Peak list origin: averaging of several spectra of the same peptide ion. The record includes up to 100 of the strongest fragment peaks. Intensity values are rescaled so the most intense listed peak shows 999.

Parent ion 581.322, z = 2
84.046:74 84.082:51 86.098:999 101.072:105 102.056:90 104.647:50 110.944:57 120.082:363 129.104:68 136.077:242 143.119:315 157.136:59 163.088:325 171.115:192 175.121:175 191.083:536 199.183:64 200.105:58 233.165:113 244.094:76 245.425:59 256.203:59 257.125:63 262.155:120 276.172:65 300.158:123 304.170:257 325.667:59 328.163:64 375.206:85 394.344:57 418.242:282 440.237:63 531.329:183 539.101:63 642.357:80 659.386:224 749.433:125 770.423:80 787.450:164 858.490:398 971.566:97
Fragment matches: imm(L/I) = 86.098, b(1) = 191.083, y(8) = 858.490, imm(F) = 120.082, a(1) = 163.088, LG-28 internal = 143.119, y(4) = 418.242, b(2) = 304.170, y(6) = 659.386, LG internal = 171.115, y(5) = 531.329, y(1) = 175.121, y(7) = 787.450, y(2) = 262.155, imm(Q) = 101.072, y(9) = 971.566, b(3) = 375.206, y(7)-17 = 770.423, y(6)-17 = 642.357, imm(Q-17) = 84.046, a(2) = 276.172, AQQ internal = 328.163, QQ internal = 257.125, AQ internal = 200.105
Top hit: (+43.01)-FIAQQLGVSR 99%
PTMs: carbamylation on the N-terminus
Calculated mass: 1160.6302 Da
Matched intensity: 78%
Source protein: Ribosomal small subunit pseudouridine synthase A (rsuA, P0AA43)
Taxon: Escherichia coli

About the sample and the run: The origin of the sample is Escherichia coli. How were the ions fragmented? By HCD.